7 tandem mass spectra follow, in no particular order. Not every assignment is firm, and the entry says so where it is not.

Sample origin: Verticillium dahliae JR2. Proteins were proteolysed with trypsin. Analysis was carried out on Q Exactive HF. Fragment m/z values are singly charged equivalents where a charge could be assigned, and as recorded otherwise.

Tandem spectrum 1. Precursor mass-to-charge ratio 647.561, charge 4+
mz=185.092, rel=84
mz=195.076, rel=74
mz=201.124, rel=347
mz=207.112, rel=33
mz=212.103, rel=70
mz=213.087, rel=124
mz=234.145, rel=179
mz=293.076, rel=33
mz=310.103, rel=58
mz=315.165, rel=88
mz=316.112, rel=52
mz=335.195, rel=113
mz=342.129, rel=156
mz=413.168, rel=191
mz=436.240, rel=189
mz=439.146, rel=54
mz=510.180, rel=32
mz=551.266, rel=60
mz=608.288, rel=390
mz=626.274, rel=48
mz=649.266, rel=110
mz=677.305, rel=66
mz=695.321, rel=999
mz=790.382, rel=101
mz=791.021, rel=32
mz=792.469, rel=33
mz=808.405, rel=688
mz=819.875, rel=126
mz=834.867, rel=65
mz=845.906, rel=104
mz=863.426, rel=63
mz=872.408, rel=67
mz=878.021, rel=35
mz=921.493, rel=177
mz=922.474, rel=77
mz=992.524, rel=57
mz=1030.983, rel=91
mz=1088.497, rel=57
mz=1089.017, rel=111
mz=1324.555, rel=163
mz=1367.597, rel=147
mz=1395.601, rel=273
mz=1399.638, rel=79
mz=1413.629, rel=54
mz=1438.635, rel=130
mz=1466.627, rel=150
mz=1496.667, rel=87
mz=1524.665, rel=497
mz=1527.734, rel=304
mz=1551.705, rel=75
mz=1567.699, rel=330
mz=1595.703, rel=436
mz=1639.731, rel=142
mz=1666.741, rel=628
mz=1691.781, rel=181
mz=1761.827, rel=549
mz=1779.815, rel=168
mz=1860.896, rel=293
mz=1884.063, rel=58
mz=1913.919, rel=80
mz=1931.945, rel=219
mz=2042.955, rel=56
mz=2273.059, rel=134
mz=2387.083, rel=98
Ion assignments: none made
Sequences that fit: no peptide assigned
Precursor neutral mass: 2586.215 Da

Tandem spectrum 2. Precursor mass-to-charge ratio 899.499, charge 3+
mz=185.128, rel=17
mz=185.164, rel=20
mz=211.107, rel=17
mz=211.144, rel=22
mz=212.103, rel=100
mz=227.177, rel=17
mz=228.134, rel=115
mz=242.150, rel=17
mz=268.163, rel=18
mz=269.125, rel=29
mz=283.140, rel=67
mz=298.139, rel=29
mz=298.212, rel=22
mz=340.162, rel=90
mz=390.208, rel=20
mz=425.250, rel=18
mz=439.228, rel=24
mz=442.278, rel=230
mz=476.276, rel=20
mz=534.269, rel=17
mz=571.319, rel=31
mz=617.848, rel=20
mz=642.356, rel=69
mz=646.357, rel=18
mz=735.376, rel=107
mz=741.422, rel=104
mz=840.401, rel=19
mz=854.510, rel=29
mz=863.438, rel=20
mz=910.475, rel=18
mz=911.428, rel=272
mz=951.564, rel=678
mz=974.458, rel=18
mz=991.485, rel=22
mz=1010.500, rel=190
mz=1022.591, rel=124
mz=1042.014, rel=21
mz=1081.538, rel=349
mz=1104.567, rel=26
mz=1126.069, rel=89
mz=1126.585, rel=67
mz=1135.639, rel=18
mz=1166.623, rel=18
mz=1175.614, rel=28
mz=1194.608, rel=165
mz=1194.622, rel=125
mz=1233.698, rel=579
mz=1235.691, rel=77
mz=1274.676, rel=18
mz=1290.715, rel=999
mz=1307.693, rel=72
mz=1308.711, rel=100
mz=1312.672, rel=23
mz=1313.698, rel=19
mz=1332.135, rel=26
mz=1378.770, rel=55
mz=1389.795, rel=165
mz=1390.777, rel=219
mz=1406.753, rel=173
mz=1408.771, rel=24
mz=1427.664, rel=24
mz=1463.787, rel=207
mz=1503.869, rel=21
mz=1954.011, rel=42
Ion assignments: 185.128 is int(AL); 211.144 is int(PI); 212.103 is int(PN); 227.177 is int(LL); 228.134 is int(GAV); 242.150 is int(AVA); 268.163 is int(PGL); 269.125 is int(GPN); 283.140 is int(PNA); 298.139 is int(AEP); 298.212 is int(ALL); 340.162 is int(GPNA); 425.250 is y4-NH3; 442.278 is y4; 476.276 is y9++; 571.319 is y5; 642.356 is y6; 741.422 is y7; 840.401 is b10; 854.510 is y8; 911.428 is b11; 951.564 is y9; 1010.500 is b12; 1022.591 is y10; 1081.538 is b13; 1166.623 is a14; 1194.622 is b14; 1233.698 is y12; 1290.715 is y13; 1307.693 is b15; 1378.770 is a16; 1389.795 is y14; 1406.753 is b16; 1463.787 is b17
Sequences that fit:
- GN(deam)ARPTGGAGAVALLVGPNAPIVAEPGLR, 0.85
Chemical formula: C118H198N36O36
Precursor neutral mass: 2695.475 Da

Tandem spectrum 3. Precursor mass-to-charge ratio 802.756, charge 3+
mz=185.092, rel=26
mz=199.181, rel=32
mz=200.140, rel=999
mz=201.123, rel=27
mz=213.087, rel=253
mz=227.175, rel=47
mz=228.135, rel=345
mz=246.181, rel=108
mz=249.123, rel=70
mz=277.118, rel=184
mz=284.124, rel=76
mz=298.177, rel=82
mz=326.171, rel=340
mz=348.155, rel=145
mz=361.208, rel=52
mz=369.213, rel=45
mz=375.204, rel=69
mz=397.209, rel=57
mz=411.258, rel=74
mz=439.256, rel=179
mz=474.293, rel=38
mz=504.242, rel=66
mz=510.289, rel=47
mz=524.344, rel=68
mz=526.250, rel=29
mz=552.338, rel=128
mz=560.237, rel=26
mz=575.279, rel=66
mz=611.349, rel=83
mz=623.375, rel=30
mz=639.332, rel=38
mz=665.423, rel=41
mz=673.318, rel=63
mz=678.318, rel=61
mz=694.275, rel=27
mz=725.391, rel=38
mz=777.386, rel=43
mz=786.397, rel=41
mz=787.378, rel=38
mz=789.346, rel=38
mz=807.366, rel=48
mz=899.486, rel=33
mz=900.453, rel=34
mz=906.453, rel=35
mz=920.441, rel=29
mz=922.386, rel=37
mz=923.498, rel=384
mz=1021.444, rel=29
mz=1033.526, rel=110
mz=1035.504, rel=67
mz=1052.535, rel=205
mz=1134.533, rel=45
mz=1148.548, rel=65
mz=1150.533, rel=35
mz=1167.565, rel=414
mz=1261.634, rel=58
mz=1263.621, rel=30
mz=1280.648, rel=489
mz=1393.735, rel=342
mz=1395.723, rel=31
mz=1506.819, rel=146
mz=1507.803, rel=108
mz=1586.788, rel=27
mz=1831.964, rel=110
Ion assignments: 185.092 is int(PD-CO); 199.181 is int(IL-CO); 200.140 is a2; 213.087 is int(PD); 227.175 is int(IL); 228.135 is b2; 246.181 is y2; 249.123 is int(FE-CO); 277.118 is int(FE); 284.124 is int(APD); 326.171 is int(PDI); 348.155 is int(FEA); 361.208 is y3; 375.204 is b3; 397.209 is int(APDI); 439.256 is int(PDIL); 474.293 is y4; 504.242 is b4; 552.338 is int(PDILL); 575.279 is b5; 611.349 is y5; 665.423 is int(PDILLL); 678.318 is int(PTNHLD); 725.391 is y6; 900.453 is b8; 923.498 is y8; 1035.504 is y9-NH3; 1052.535 is y9; 1150.533 is y10-NH3; 1167.565 is y10; 1263.621 is y11-NH3; 1280.648 is y11; 1393.735 is y12; 1506.819 is y13; 1831.964 is y16
Sequences that fit:
- (cam)-AVFEAPDILLLDEPTNHLDVK, 0.70
Precursor neutral mass: 2405.246 Da

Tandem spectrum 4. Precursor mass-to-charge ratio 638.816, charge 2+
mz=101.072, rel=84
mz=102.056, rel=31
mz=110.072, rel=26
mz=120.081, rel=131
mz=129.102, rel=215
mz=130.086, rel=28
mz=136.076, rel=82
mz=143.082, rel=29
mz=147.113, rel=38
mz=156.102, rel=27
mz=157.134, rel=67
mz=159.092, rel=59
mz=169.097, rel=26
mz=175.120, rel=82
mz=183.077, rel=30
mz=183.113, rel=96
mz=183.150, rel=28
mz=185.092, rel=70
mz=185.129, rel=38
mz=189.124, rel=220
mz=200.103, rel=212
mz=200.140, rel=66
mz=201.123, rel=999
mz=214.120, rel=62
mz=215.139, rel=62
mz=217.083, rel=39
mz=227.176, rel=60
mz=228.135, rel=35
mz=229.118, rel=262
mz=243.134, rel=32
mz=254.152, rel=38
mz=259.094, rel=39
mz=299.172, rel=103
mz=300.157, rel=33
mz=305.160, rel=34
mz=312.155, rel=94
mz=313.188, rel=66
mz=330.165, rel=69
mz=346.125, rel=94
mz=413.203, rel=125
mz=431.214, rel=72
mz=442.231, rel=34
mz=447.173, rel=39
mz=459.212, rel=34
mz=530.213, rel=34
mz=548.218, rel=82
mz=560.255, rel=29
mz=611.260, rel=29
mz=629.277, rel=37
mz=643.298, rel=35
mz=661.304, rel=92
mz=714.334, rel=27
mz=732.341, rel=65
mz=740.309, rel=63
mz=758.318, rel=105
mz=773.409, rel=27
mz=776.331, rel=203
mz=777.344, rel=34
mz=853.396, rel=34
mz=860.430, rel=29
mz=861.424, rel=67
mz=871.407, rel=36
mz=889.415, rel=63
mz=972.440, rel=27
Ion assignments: 101.072 is imm(Q); 102.056 is imm(E); 157.134 is int(IA-CO); 185.129 is int(IA); 189.124 is y2; 200.103 is int(AQ); 200.140 is int(QV-CO); 201.123 is a2; 215.139 is int(IT); 217.083 is int(SE); 228.135 is int(QV); 229.118 is b2; 243.134 is int(EI); 259.094 is int(EE); 299.172 is y3-H2O; 300.157 is y3-NH3; 312.155 is b3-H2O; 313.188 is int(IAQ); 330.165 is b3; 346.125 is int(SEE); 413.203 is b4-H2O; 431.214 is b4; 442.231 is int(EIAQ); 447.173 is int(TSEE); 459.212 is int(SEEI); 629.277 is b6-H2O; 758.318 is b7-H2O; 776.331 is b7; 861.424 is a8; 871.407 is b8-H2O; 889.415 is b8
Sequences that fit:
- DITTSEEIAQVA, 0.99
Chemical formula: C53H89N13O23
Precursor neutral mass: 1275.617 Da

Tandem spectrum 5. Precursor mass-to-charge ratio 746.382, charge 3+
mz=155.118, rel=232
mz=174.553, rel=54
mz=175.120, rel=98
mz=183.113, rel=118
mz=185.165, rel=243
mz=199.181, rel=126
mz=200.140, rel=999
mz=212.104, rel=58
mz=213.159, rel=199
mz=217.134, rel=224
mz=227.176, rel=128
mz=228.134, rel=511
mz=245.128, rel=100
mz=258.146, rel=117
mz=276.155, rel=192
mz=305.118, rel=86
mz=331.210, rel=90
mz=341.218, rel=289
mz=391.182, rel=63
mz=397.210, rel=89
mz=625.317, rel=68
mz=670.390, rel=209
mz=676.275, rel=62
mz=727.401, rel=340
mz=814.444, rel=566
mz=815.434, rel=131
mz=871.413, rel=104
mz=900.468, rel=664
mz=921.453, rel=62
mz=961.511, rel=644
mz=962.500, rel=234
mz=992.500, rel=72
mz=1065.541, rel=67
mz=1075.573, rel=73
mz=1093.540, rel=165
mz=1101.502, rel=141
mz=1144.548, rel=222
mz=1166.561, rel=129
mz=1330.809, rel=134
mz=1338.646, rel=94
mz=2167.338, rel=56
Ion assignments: 200.140 is a2; 228.134 is b2; 258.146 is y2-H2O; 276.155 is y2; 341.218 is b3; 391.182 is y3; 397.210 is int(PGLE); 625.317 is int(PGLEID); 900.468 is y8; 921.453 is b9; 992.500 is b10; 1093.540 is b11
Sequences that fit:
- NILIATGSEATPFPGLEIDEK and a sodium ion in place of a proton (+21.982 Da), position not fixed by the fragments, 0.40
Precursor neutral mass: 2236.124 Da

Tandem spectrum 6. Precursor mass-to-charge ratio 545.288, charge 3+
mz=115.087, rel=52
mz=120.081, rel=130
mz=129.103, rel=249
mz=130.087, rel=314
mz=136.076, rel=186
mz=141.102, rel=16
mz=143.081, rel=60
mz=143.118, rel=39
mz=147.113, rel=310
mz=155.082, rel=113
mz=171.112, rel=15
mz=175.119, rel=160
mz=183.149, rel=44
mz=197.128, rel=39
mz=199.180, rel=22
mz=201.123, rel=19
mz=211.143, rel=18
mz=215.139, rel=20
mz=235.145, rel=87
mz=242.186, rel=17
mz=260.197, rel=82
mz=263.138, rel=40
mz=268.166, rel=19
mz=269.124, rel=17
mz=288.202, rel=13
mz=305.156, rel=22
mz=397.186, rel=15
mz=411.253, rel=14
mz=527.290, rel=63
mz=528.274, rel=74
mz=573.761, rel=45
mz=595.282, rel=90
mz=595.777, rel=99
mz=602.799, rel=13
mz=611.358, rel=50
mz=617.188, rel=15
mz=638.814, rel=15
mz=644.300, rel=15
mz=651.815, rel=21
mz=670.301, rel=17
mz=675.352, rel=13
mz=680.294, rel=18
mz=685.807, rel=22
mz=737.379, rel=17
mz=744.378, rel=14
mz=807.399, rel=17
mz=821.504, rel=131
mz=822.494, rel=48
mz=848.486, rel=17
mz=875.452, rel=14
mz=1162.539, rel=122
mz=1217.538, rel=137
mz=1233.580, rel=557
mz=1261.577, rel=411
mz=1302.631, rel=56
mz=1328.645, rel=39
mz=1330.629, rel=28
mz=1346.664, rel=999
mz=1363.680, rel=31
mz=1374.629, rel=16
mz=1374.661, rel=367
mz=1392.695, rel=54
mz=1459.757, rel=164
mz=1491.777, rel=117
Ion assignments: none made
Sequences that fit: no reliable match
Precursor neutral mass: 1632.842 Da

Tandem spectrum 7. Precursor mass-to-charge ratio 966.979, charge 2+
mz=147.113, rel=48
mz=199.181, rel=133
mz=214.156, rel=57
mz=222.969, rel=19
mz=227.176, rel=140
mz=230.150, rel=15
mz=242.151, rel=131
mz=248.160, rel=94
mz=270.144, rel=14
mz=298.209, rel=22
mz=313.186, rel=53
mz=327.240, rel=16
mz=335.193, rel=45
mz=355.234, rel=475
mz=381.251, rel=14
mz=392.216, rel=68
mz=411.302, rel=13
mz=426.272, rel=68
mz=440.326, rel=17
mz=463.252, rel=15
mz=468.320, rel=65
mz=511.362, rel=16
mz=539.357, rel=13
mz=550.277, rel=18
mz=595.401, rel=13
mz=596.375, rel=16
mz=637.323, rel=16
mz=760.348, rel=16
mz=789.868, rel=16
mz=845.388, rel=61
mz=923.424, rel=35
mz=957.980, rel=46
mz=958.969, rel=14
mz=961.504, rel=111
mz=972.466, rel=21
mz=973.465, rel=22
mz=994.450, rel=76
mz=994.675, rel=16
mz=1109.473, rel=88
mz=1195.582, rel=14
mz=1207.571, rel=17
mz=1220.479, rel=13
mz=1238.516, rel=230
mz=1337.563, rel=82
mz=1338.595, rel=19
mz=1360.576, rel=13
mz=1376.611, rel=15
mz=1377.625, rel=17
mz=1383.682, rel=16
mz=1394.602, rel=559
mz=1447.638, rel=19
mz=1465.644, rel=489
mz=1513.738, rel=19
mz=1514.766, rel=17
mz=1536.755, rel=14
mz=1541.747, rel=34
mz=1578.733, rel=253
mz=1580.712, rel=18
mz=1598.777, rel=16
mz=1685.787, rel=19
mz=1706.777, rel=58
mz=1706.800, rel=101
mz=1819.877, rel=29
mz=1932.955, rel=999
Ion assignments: 147.113 is y1; 199.181 is a2; 214.156 is int(LQ-CO); 227.176 is b2; 230.150 is y2-H2O; 242.151 is int(LQ); 248.160 is y2; 313.186 is int(QLA); 327.240 is a3; 335.193 is y3; 355.234 is b3; 392.216 is y4; 426.272 is int(LQLA); 440.326 is a4; 463.252 is y5; 468.320 is b4; 511.362 is a5; 539.357 is b5; 550.277 is y6; 596.375 is b6; 637.323 is y7; 789.868 is y16++; 845.388 is y17-NH3++; 957.980 is prec-H2O++; 961.504 is b9; 972.466 is y10; 973.465 is y10 M+1; 1109.473 is y11; 1195.582 is b11; 1238.516 is y12; 1337.563 is y13; 1376.611 is y14-H2O; 1377.625 is y14-H2O M+1; 1383.682 is b13; 1394.602 is y14; 1447.638 is y15-H2O; 1465.644 is y15; 1541.747 is b15; 1578.733 is y16; 1598.777 is b16; 1685.787 is b17; 1706.777 is y17; 1819.877 is y18; 1932.955 is prec
Sequences that fit:
- LLQLAGVEDAYTSSAGSTK with a sodium ion in place of a proton (+21.982 Da) (unlocalised), 0.90
Source protein: Small ribosomal subunit protein uS5 (BJF96_g712, A0A2J8FMG1)
Position in protein: 195-213
Taxon: Verticillium dahliae
Precursor neutral mass: 1931.943 Da